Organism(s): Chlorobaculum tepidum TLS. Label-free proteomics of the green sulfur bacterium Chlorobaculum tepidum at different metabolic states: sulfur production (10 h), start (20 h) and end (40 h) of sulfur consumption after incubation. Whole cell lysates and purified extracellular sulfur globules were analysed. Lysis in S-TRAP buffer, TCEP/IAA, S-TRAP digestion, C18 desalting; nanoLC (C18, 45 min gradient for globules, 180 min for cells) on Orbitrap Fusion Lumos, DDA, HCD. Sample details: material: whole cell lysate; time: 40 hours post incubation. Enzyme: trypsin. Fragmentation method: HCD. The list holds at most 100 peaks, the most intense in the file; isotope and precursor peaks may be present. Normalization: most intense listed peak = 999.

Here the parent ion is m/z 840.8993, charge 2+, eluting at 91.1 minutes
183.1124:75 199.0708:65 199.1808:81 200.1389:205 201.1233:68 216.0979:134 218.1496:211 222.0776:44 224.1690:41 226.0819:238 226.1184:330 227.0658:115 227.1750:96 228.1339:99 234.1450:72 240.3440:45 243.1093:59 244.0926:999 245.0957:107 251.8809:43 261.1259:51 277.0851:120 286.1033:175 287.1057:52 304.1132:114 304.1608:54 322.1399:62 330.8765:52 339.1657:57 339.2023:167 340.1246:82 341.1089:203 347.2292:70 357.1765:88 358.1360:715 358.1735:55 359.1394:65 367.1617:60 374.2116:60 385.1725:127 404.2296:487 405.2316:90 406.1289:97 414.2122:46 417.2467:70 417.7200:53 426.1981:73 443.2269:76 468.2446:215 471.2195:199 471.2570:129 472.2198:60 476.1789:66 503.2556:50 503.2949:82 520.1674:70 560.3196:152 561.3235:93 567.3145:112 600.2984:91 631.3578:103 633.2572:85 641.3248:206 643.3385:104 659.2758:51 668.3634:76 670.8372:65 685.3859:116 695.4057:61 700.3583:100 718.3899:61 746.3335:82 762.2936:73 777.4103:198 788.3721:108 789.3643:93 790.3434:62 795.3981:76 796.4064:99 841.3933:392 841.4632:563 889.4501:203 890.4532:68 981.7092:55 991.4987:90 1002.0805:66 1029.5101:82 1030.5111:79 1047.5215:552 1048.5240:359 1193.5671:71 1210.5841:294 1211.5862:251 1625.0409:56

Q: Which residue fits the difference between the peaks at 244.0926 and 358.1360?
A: The gap is 114.0434, which matches asparagine (N), residue mass 114.0429.

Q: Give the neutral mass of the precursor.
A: Neutral mass: 1679.784 Da; formula: (m/z − 1.00728) × 2.

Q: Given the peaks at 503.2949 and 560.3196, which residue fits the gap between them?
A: Gap 57.0247: glycine (G), residue mass 57.0215.

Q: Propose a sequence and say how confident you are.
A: NENLYGTGNSAGVWAK - near certain, 99%

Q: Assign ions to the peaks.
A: 200.1389 [y2-H2O]; 201.1233 [y2-NH3]; 216.0979 [a2]; 218.1496 [y2]; 226.0819 [b2-H2O]; 227.0658 [b2-NH3]; 228.1339 [internal-NL]; 244.0926 [b2]; 245.0957 [b2 isotope]; 322.1399 [internal-YGT]; 339.1657 [internal-ENL-H2O]; 340.1246 [b3-H2O]; 341.1089 [b3-NH3]; 357.1765 [internal-ENL]; 358.1360 [b3]; 359.1394 [b3 isotope]; 404.2296 [y3]; 405.2316 [y3 isotope]; 414.2122 [internal-AGVW]; 443.2269 [a4]; 471.2195 [b4]; 472.2198 [b4 isotope]; 503.2949 [y4]; 560.3196 [y5]; 561.3235 [y5 isotope]; 631.3578 [y6]; 718.3899 [y7]; 889.4501 [y9]; 890.4532 [y9 isotope]; 1029.5101 [y11-H2O]; 1030.5111 [y11-H2O isotope]; 1047.5215 [y11]; 1048.5240 [y11 isotope]; 1193.5671 [y12-NH3]; 1210.5841 [y12]; 1211.5862 [y12 isotope]